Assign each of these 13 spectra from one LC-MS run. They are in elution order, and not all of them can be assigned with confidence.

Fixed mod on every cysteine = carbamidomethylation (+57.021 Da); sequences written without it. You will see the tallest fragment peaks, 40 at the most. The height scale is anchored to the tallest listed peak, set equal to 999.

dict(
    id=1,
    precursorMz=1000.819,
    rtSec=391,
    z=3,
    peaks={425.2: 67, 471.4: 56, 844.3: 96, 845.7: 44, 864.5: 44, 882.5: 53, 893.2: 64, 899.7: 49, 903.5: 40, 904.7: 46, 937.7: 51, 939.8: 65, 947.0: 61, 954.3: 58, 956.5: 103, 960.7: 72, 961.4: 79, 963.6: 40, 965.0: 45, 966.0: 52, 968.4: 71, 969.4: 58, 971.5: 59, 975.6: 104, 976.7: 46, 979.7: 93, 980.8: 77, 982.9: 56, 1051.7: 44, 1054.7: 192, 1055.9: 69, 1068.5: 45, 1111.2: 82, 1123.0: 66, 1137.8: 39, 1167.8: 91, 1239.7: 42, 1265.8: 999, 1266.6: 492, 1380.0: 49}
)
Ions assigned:
903.5  y7+
960.7  y8+ +G
975.6  y16++
1054.7  y18++ +GT
1111.2  y19++ +L
1167.8  y20++ +I
1265.8  y22++ +PV
844.3  y22+++
1380.0  y24++ +DI
471.4  b4+
1051.7  b10+
Candidate: ELDIPVILGTDTHFCTDIGYFPYADK - good, 90%
Monoisotopic mass: 2999.4263 Da

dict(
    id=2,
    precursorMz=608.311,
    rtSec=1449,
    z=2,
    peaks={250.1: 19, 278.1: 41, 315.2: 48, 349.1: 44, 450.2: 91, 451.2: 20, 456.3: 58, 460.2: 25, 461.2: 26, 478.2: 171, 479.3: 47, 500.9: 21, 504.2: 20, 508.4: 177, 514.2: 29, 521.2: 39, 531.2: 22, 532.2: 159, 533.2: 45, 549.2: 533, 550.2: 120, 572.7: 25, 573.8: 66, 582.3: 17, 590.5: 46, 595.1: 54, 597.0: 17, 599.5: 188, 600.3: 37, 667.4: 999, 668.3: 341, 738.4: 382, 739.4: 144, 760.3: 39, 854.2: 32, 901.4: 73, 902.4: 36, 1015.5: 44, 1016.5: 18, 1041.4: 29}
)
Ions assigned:
456.3  y4+
667.4  y6+ +PN
738.4  y7+ +A
901.4  y8+ +Y
1015.5  y9+ +N
508.4  y9++
572.7  y10++ +E
315.2  b3+ +AEN
478.2  b4+ +Y
549.2  b5+ +A
760.3  b7+ +PN
1041.4  b10+ +PAL
460.2  b4-H2O+
461.2  b4-NH3+
531.2  b5-H2O+
532.2  b5-NH3+
450.2  a4+
521.2  a5+
599.5  prec-H2O++
479.3  b4+ iso1
533.2  b5-NH3+ iso1
550.2  b5+ iso1
668.3  y6+ iso1
739.4  y7+ iso1
902.4  y8+ iso1
1016.5  y9+ iso1
Candidate: AENYAPNPALR - firm, 99%
Monoisotopic mass: 1214.6044 Da

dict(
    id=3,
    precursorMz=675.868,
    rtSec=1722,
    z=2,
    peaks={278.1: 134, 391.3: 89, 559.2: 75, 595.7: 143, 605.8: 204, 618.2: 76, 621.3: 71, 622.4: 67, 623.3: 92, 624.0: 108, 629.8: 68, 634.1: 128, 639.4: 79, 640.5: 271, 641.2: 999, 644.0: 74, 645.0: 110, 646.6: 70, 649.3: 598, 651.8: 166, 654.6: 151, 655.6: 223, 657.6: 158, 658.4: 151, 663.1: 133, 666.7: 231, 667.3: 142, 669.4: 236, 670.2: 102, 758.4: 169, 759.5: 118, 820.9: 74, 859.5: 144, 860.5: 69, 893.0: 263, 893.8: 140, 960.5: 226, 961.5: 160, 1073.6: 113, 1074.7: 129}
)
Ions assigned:
758.4  y8+
859.5  y9+ +T
960.5  y10+ +T
1073.6  y11+ +L
278.1  b2+ +YN
391.3  b3+ +L
666.7  prec-H2O++
860.5  y9+ iso1
961.5  y10+ iso1
Candidate: YNLTTGAIVEAAK - good, 90%
Monoisotopic mass: 1349.7191 Da

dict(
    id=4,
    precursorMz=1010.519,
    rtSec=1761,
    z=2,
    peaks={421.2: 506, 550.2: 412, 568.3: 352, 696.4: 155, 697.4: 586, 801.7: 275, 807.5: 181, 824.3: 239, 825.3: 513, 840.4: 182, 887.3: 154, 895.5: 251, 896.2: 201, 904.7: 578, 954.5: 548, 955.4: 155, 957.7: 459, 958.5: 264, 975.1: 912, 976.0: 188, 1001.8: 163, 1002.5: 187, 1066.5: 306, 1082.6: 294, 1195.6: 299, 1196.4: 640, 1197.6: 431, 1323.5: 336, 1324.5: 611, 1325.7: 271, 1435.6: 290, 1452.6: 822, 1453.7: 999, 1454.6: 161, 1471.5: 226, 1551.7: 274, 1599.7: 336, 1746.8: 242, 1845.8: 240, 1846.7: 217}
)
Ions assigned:
421.2  y3+ +FVR
550.2  y4+ +E
697.4  y5+ +F
825.3  y6+ +Q
954.5  y7+ +E
1082.6  y8+ +Q
1196.4  y9+ +N
1324.5  y10+ +Q
1452.6  y11+ +Q
1551.7  y12+ +V
840.4  y13++ +Q
904.7  y14++ +Q
568.3  b5+
696.4  b6+ +Q
824.3  b7+ +Q
1066.5  b9+ +NQ
1195.6  b10+ +E
1323.5  b11+ +Q
1599.7  b13+ +FE
1746.8  b14+ +F
1845.8  b15+ +V
1435.6  y11-NH3+
895.5  y14-H2O++
807.5  b7-NH3+
1001.8  prec-H2O++
1002.5  prec-NH3++
955.4  y7+ iso1
1197.6  y9+ iso1
1325.7  y10+ iso1
1846.7  b15+ iso1
Candidate: LVQQVQQNQEQFEFVR - firm, 99%
Monoisotopic mass: 2019.0174 Da

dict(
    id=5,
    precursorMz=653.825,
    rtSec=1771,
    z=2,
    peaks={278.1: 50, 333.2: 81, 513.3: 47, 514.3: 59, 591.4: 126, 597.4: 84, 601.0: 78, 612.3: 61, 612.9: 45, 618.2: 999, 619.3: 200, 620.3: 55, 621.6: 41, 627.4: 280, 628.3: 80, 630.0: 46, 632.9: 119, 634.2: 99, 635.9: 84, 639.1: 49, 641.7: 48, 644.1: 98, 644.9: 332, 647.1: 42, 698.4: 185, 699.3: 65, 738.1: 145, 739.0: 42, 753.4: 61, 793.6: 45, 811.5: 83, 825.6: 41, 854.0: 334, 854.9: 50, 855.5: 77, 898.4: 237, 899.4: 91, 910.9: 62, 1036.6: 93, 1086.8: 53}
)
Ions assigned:
597.4  y5+
698.4  y6+ +T
811.5  y7+ +L
898.4  y8+ +S
278.1  b3+ +YGG
793.6  y7-H2O+
591.4  b6-H2O+
644.9  prec-H2O++
699.3  y6+ iso1
899.4  y8+ iso1
Candidate: YGGMSLTSYVTK - firm, 99%
Monoisotopic mass: 1305.6275 Da

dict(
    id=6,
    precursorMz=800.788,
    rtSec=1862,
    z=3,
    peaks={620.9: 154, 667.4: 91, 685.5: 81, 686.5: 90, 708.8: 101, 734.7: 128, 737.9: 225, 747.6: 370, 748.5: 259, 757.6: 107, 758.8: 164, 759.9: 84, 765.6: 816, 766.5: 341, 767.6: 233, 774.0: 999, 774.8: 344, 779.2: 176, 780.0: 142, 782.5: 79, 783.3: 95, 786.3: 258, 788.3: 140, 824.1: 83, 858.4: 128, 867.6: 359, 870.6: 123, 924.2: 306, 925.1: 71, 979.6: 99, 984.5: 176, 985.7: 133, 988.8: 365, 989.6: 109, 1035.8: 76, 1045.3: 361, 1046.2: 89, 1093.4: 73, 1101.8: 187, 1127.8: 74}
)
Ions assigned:
686.5  y7+
870.6  y9+ +AL
984.5  y10+ +N
620.9  y12++ +KK
685.5  y13++ +E
824.1  y15++ +NY
867.6  y16++ +S
924.2  y17++ +L
988.8  y18++ +E
1045.3  y19++ +L
1101.8  y20++ +L
667.4  b6+
708.8  b12++
1035.8  b19++
1127.8  b21++ +LA
782.5  y8-NH3+
858.4  b15++ or y16-H2O++
985.7  y10+ iso1
Candidate: TPLLELSNYEKKNALNAAVLAK - firm, 99%
Monoisotopic mass: 2399.3424 Da

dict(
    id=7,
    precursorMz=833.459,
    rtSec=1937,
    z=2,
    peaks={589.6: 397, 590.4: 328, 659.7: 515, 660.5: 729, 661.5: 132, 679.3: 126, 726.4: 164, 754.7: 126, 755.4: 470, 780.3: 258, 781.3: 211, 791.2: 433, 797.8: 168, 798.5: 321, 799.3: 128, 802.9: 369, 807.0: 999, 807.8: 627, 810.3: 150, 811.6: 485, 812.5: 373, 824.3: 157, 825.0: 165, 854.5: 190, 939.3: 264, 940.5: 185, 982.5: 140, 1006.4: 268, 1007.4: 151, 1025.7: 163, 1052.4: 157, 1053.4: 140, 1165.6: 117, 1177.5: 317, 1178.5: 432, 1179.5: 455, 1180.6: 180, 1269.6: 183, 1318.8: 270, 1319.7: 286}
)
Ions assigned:
726.4  y6+
1269.6  y11+
Candidate: LLGIDQNSVTTTLYK - good, 90%
Monoisotopic mass: 1664.8985 Da

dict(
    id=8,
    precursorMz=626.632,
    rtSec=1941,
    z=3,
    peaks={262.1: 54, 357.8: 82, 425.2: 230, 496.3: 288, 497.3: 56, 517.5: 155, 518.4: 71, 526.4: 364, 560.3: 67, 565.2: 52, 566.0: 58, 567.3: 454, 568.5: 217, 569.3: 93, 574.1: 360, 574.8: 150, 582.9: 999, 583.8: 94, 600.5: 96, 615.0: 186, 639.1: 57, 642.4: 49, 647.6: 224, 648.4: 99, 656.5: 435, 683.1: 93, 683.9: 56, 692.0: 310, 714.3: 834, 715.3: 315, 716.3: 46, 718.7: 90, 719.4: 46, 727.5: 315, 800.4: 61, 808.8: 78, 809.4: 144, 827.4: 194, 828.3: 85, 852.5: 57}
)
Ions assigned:
262.1  y2+ +SR
425.2  y3+ +Y
496.3  y4+ +A
567.3  y5+ +A
714.3  y6+ +F
357.8  y6++
827.4  y7+ +L
526.4  b9++
582.9  b10++ +L
656.5  b11++ +F
692.0  b12++ +A
727.5  b13++ +A
852.5  b15++ +YS
497.3  y4+ iso1
568.5  y5+ iso1
715.3  y6+ iso1
828.3  y7+ iso1
Candidate: EDHQDLANQLFAAYSR - firm, 99%
Monoisotopic mass: 1876.8704 Da

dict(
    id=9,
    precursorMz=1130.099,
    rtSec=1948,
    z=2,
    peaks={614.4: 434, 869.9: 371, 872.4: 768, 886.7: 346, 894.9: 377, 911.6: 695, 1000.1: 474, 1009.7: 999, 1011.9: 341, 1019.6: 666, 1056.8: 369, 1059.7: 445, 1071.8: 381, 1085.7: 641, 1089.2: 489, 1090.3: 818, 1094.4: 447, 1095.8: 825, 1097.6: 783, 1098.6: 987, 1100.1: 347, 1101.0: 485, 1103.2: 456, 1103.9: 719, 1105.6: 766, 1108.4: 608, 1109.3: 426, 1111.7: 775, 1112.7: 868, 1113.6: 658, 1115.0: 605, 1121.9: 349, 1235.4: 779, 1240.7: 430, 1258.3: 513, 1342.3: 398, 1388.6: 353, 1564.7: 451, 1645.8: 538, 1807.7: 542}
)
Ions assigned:
614.4  y5+
872.4  y8+ +SGN
1019.6  y9+ +F
1235.4  y11+ +TD
1564.7  y14+ +SEL
1807.7  y17+ +GSV
1009.7  y19++ +PL
911.6  b9+
1240.7  b12+ +LTD
1645.8  b16+
Candidate: KLPLGSVSELTDFSGNPELQK - good, 90%
Monoisotopic mass: 2258.1794 Da

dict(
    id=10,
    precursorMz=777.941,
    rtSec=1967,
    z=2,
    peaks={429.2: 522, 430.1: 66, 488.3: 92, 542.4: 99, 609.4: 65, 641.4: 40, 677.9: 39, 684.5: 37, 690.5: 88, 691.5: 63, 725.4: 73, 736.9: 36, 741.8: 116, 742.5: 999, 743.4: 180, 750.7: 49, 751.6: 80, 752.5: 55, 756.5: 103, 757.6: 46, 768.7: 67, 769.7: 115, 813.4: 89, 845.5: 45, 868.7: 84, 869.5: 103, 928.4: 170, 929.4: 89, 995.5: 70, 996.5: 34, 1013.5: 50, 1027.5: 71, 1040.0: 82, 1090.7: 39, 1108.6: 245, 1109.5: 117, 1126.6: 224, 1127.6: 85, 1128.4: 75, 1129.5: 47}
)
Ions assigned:
429.2  y5+
542.4  y6+ +I
641.4  y7+ +V
756.5  y8+ +D
813.4  y9+ +G
928.4  y10+ +D
1027.5  y11+ +V
677.9  y14++ +ILT
742.5  b7+
1013.5  b10+ +GDV
1126.6  b11+ +I
609.4  b6-H2O+
995.5  b10-H2O+
1108.6  b11-H2O+
430.1  y5+ iso1
743.4  b7+ iso1
757.6  y8+ iso1
929.4  y10+ iso1
996.5  b10-H2O+ iso1
1109.5  b11-H2O+ iso1
1127.6  b11+ iso1
Candidate: LSILTVDGDVIPAGGK - firm, 99%
Monoisotopic mass: 1553.8665 Da

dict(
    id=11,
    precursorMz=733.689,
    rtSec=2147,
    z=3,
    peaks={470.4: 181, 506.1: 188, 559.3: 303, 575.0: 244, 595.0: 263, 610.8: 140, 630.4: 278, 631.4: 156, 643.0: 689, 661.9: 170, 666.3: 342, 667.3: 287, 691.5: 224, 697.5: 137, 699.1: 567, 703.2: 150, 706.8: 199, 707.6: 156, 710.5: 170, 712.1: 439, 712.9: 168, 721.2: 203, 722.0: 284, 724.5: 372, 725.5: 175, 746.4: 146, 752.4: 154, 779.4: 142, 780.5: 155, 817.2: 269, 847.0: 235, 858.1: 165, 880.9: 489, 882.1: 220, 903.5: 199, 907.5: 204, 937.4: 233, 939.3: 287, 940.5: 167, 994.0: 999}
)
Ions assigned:
575.0  y9++
724.5  y12++ +DAI
752.4  b6+
939.3  b16++
Candidate: FTNEFIDAIQNQNNIDFR - tentative, 60%; or something unlisted - tentative, 40%

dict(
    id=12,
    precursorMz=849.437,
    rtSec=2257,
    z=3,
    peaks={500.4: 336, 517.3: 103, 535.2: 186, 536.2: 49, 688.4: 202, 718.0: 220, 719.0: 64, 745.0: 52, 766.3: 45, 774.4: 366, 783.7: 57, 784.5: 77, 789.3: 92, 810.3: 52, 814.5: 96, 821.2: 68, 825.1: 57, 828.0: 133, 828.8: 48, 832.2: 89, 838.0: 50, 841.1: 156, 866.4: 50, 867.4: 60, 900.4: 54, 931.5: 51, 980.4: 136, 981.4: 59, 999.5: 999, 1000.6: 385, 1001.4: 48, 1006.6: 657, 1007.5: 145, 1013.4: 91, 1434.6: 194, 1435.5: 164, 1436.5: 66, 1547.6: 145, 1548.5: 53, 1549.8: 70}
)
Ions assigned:
688.4  y6+
789.3  y7+ +T
999.5  y9+ +PI
500.4  y9++
841.1  y15++
1006.6  y18++ +PAY
535.2  b4+
866.4  b7+ +PAY
980.4  b8+ +N
1434.6  b12+
718.0  b12++
1547.6  b13+ +I
774.4  b13++
1549.8  y14-NH3+
517.3  b4-H2O+
832.2  y15-H2O++ or y15-NH3++
536.2  b4+ iso1
1000.6  y9+ iso1
1435.5  b12+ iso1
1548.5  b13+ iso1
Candidate: EYEIPAYNPEVEIPITGEILEK - good, 90%
Monoisotopic mass: 2545.2840 Da

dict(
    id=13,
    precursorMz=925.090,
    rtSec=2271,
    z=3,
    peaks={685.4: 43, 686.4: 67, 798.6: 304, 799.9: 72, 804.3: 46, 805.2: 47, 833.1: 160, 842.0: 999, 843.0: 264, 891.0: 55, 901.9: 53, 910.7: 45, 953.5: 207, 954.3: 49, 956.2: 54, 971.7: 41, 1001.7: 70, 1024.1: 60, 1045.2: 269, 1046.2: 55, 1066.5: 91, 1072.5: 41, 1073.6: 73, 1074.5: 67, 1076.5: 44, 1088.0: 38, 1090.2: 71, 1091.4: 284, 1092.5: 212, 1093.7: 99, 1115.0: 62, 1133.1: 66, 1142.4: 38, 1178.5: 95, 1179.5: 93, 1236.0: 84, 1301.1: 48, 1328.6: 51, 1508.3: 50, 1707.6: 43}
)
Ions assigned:
953.5  y7+
1066.5  y8+ +I
798.6  y13++
842.0  y14++ +S
1001.7  y17++ +YGV
1045.2  y18++ +S
685.4  b5+
1091.4  b9+
1178.5  b10+ +S
1707.6  b15+
1236.0  b21++
833.1  y14-H2O++
1073.6  b9-H2O+
901.9  b16-H2O++
954.3  y7+ iso1
1092.5  b9+ iso1
Candidate: YFNFISYGVSPDSETIDYEELER - good, 90%
Monoisotopic mass: 2772.2443 Da

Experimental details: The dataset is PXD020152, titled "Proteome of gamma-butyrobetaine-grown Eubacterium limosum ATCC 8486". In terms of species, the sample is from Eubacterium limosum. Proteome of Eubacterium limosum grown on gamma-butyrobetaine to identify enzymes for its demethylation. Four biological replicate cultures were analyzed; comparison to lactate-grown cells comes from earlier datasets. Digestion: trypsin. The instrument was Orbitrap Fusion. Fragment m/z values are accurate only to about 0.5.